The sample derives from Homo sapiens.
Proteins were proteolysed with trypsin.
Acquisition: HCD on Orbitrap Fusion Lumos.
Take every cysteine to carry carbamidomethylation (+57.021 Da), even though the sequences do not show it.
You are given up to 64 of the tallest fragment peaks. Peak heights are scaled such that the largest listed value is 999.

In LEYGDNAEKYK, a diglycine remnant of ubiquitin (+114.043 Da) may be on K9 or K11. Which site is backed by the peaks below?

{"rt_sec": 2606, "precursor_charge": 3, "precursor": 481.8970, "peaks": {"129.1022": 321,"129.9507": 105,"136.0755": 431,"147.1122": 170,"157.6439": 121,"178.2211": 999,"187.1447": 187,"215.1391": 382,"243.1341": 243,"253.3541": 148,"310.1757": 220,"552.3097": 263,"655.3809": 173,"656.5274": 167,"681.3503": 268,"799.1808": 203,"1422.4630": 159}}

K9 accounts for y(1) at 147.1122 and y(2) at 310.1757, which K11 cannot do. The site of modification is K9; the peptide is LEYGDNAEK[GG]YK.

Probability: 0.99
Annotated peaks: 129.1022 (y(1)-18), 136.0755 (Y immonium), 147.1122 (y(1)), 215.1391 (a(2)), 243.1341 (b(2)), 310.1757 (y(2)), 552.3097 (y(3)), 681.3503 (y(4))